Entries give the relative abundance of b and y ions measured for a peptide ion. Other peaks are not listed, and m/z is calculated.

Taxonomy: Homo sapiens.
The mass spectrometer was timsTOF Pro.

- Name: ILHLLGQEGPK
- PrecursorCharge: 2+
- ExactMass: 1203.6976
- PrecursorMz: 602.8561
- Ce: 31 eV
| # | mass | Abund | Ion |
| ----- | ----- | ----- | ----- |
| 1 | 227.175 | 37 | b2+ |
| 2 | 301.187 | 52 | y3+ |
| 3 | 364.234 | 100 | b3+ |
| 4 | 477.318 | 34 | b4+ |
| 5 | 558.288 | 24 | y5+ |
| 6 | 590.402 | 46 | b5+ |
| 7 | 615.310 | 39 | y6+ |
| 8 | 728.394 | 54 | y7+ |
| 9 | 775.482 | 11 | b7+ |
| 10 | 841.478 | 31 | y8+ |
| 11 | 904.525 | 8 | b8+ |
| 12 | 961.547 | 36 | b9+ |
| 13 | 978.537 | 23 | y9+ |

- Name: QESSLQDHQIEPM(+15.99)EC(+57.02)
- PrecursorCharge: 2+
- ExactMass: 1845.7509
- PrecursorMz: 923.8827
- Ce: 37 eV
| # | mass | Abund | Ion |
| ----- | ----- | ----- | ----- |
| 1 | 308.091 | 100 | y2+ |
| 2 | 552.179 | 74 | y4+ |
| 3 | 681.222 | 76 | y5+ |
| 4 | 925.401 | 9 | b8+ |
| 5 | 1295.586 | 59 | b11+ |

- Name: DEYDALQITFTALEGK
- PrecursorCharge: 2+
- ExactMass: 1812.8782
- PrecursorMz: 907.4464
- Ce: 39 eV
| # | mass | Abund | Ion |
| ----- | ----- | ----- | ----- |
| 1 | 245.077 | 31 | b2+ |
| 2 | 408.140 | 42 | b3+ |
| 3 | 446.261 | 92 | y4+ |
| 4 | 523.167 | 65 | b4+ |
| 5 | 594.204 | 62 | b5+ |
| 6 | 618.346 | 67 | y6+ |
| 7 | 707.288 | 65 | b6+ |
| 8 | 765.414 | 100 | y7+ |
| 9 | 835.347 | 49 | b7+ |
| 10 | 866.462 | 33 | y8+ |
| 11 | 979.546 | 74 | y9+ |
| 12 | 1107.604 | 20 | y10+ |

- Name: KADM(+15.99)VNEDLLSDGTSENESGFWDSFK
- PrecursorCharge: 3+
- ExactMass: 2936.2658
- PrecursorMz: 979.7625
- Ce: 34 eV
| # | mass | Abund | Ion |
| ----- | ----- | ----- | ----- |
| 1 | 381.213 | 43 | y3+ |
| 2 | 496.240 | 100 | y4+ |
| 3 | 516.737 | 71 | b9++ |
| 4 | 573.279 | 49 | b10++ |
| 5 | 608.767 | 40 | y10++ |
| 6 | 616.795 | 54 | b11++ |
| 7 | 682.320 | 46 | y5+ |
| 8 | 702.819 | 96 | b13++ |
| 9 | 795.839 | 52 | y14++ |
| 10 | 829.388 | 53 | y6+ |
| 11 | 853.352 | 63 | y15++ |
| 12 | 861.380 | 40 | b16++ |
| 13 | 886.409 | 87 | y7+ |
| 14 | 896.868 | 71 | y16++ |
| 15 | 918.402 | 35 | b17++ |
| 16 | 919.383 | 43 | b8+ |
| 17 | 953.411 | 68 | y17++ |
| 18 | 973.441 | 77 | y8+ |
| 19 | 982.923 | 48 | b18++ |
| 20 | 1026.439 | 79 | b19++ |
| 21 | 1032.467 | 14 | b9+ |
| 22 | 1054.950 | 48 | b20++ |
| 23 | 1102.484 | 53 | y9+ |
| 24 | 1145.551 | 62 | b10+ |
| 25 | 1216.527 | 16 | y10+ |
| 26 | 1221.524 | 58 | b22++ |
| 27 | 1505.679 | 46 | b14+ |

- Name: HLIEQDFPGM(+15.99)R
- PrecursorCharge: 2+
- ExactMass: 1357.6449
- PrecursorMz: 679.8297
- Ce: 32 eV
| # | mass | Abund | Ion |
| ----- | ----- | ----- | ----- |
| 1 | 251.150 | 38 | b2+ |
| 2 | 364.234 | 100 | b3+ |
| 3 | 476.229 | 37 | y4+ |
| 4 | 493.277 | 34 | b4+ |
| 5 | 623.297 | 44 | y5+ |
| 6 | 736.362 | 49 | b6+ |
| 7 | 738.324 | 25 | y6+ |
| 8 | 883.431 | 46 | b7+ |
| 9 | 995.425 | 48 | y8+ |
| 10 | 1108.509 | 30 | y9+ |

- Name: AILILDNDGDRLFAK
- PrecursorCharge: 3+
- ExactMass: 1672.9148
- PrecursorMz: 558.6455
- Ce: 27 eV
| # | mass | Abund | Ion |
| ----- | ----- | ----- | ----- |
| 1 | 298.213 | 16 | b3+ |
| 2 | 403.730 | 40 | y7++ |
| 3 | 478.302 | 22 | y4+ |
| 4 | 518.265 | 49 | y9++ |
| 5 | 575.778 | 52 | y10++ |
| 6 | 632.320 | 100 | y11++ |
| 7 | 634.404 | 44 | y5+ |
| 8 | 688.862 | 30 | y12++ |
| 9 | 745.404 | 38 | y13++ |
| 10 | 801.946 | 20 | y14++ |
| 11 | 806.452 | 47 | y7+ |
| 12 | 921.479 | 31 | y8+ |
| 13 | 1035.522 | 22 | y9+ |
| 14 | 1150.549 | 4 | y10+ |

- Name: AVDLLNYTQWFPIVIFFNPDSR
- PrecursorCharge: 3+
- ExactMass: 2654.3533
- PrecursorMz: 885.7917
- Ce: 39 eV
| # | mass | Abund | Ion |
| ----- | ----- | ----- | ----- |
| 1 | 286.140 | 100 | b3+ |
| 2 | 399.224 | 57 | b4+ |
| 3 | 512.308 | 65 | b5+ |
| 4 | 588.274 | 38 | y5+ |
| 5 | 626.351 | 42 | b6+ |
| 6 | 652.854 | 74 | y11++ |
| 7 | 735.342 | 65 | y6+ |
| 8 | 882.410 | 59 | y7+ |
| 9 | 883.457 | 61 | y14++ |
| 10 | 995.495 | 38 | y8+ |
| 11 | 1018.520 | 65 | b9+ |
| 12 | 1072.534 | 51 | y17++ |
| 13 | 1094.563 | 49 | y9+ |
| 14 | 1304.700 | 29 | y11+ |

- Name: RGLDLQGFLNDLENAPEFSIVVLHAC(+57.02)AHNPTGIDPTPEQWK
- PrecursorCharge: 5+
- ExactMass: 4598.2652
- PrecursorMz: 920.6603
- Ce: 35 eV
| # | mass | Abund | Ion |
| ----- | ----- | ----- | ----- |
| 1 | 327.214 | 64 | b3+ |
| 2 | 370.706 | 29 | b7++ |
| 3 | 442.241 | 7 | b4+ |
| 4 | 500.782 | 74 | b9++ |
| 5 | 557.804 | 52 | b10++ |
| 6 | 615.317 | 83 | b11++ |
| 7 | 671.859 | 74 | b12++ |
| 8 | 683.383 | 50 | b6+ |
| 9 | 684.843 | 68 | y12++ |
| 10 | 740.405 | 76 | b7+ |
| 11 | 788.394 | 83 | y6+ |
| 12 | 793.402 | 52 | b14++ |
| 13 | 828.921 | 87 | b15++ |
| 14 | 885.446 | 20 | y7+ |
| 15 | 887.473 | 100 | b8+ |
| 16 | 925.928 | 9 | y16++ |
| 17 | 1000.473 | 20 | y8+ |
| 18 | 1000.557 | 92 | b9+ |
| 19 | 1170.579 | 86 | y10+ |
| 20 | 1368.679 | 57 | y12+ |
| 21 | 1423.700 | 50 | y25++ |
| 22 | 1656.834 | 58 | b15+ |

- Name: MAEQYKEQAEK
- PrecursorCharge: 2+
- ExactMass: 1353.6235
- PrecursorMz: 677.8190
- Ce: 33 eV
| # | mass | Abund | Ion |
| ----- | ----- | ----- | ----- |
| 1 | 475.251 | 100 | y4+ |
| 2 | 604.294 | 38 | y5+ |
| 3 | 732.389 | 44 | y6+ |
| 4 | 751.344 | 38 | b6+ |
| 5 | 880.387 | 55 | b7+ |
| 6 | 1079.483 | 20 | b9+ |

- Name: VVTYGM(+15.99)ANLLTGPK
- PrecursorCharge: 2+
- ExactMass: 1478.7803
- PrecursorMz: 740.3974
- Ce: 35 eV
| # | mass | Abund | Ion |
| ----- | ----- | ----- | ----- |
| 1 | 244.166 | 61 | y2+ |
| 2 | 300.192 | 46 | b3+ |
| 3 | 301.187 | 90 | y3+ |
| 4 | 402.235 | 70 | y4+ |
| 5 | 463.255 | 98 | b4+ |
| 6 | 515.319 | 53 | y5+ |
| 7 | 520.277 | 65 | b5+ |
| 8 | 628.403 | 54 | y6+ |
| 9 | 667.312 | 100 | b6+ |
| 10 | 738.349 | 30 | b7+ |
| 11 | 742.446 | 65 | y7+ |
| 12 | 813.483 | 62 | y8+ |
| 13 | 852.392 | 59 | b8+ |
| 14 | 960.518 | 35 | y9+ |
| 15 | 1017.540 | 42 | y10+ |
| 16 | 1180.603 | 66 | y11+ |
| 17 | 1281.651 | 62 | y12+ |

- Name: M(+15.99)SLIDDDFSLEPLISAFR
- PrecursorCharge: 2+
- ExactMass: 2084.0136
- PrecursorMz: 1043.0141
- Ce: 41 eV
| # | mass | Abund | Ion |
| ----- | ----- | ----- | ----- |
| 1 | 461.243 | 81 | b4+ |
| 2 | 480.257 | 64 | y4+ |
| 3 | 803.477 | 76 | y7+ |
| 4 | 932.520 | 90 | y8+ |
| 5 | 1040.424 | 100 | b9+ |
| 6 | 1282.551 | 36 | b11+ |

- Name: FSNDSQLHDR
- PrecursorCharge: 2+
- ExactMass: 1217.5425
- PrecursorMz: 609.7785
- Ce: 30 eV
| # | mass | Abund | Ion |
| ----- | ----- | ----- | ----- |
| 1 | 290.146 | 76 | y2+ |
| 2 | 427.205 | 89 | y3+ |
| 3 | 540.289 | 100 | y4+ |
| 4 | 668.347 | 67 | y5+ |
| 5 | 792.352 | 58 | b7+ |
| 6 | 870.406 | 46 | y7+ |
| 7 | 984.449 | 42 | y8+ |

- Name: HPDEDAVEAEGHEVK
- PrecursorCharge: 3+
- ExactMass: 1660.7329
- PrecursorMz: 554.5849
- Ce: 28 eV
| # | mass | Abund | Ion |
| ----- | ----- | ----- | ----- |
| 1 | 235.119 | 34 | b2+ |
| 2 | 246.181 | 21 | y2+ |
| 3 | 333.130 | 39 | b6++ |
| 4 | 349.677 | 34 | y6++ |
| 5 | 375.224 | 28 | y3+ |
| 6 | 382.664 | 38 | b7++ |
| 7 | 449.717 | 31 | y8++ |
| 8 | 479.188 | 30 | b4+ |
| 9 | 512.283 | 16 | y4+ |
| 10 | 569.304 | 58 | y5+ |
| 11 | 575.736 | 27 | b11++ |
| 12 | 594.215 | 19 | b5+ |
| 13 | 644.265 | 42 | b12++ |
| 14 | 665.253 | 100 | b6+ |
| 15 | 698.347 | 11 | y6+ |
| 16 | 708.787 | 38 | b13++ |
| 17 | 758.321 | 29 | b14++ |
| 18 | 762.844 | 39 | y14++ |
| 19 | 764.321 | 21 | b7+ |
| 20 | 769.384 | 29 | y7+ |
| 21 | 893.364 | 17 | b8+ |
| 22 | 898.427 | 25 | y8+ |
| 23 | 964.401 | 20 | b9+ |
| 24 | 997.495 | 21 | y9+ |
| 25 | 1068.532 | 8 | y10+ |

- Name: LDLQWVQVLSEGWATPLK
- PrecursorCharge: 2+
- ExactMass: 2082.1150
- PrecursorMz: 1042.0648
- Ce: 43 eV
| # | mass | Abund | Ion |
| ----- | ----- | ----- | ----- |
| 1 | 357.250 | 100 | y3+ |
| 2 | 458.297 | 34 | y4+ |
| 3 | 470.261 | 35 | b4+ |
| 4 | 529.334 | 98 | y5+ |
| 5 | 656.340 | 36 | b5+ |
| 6 | 715.414 | 56 | y6+ |
| 7 | 755.409 | 71 | b6+ |
| 8 | 772.435 | 71 | y7+ |
| 9 | 883.467 | 56 | b7+ |
| 10 | 901.478 | 43 | y8+ |
| 11 | 982.536 | 47 | b8+ |
| 12 | 988.510 | 46 | y9+ |
| 13 | 1101.594 | 79 | y10+ |
| 14 | 1200.662 | 40 | y11+ |
| 15 | 1328.721 | 43 | y12+ |
| 16 | 1427.789 | 54 | y13+ |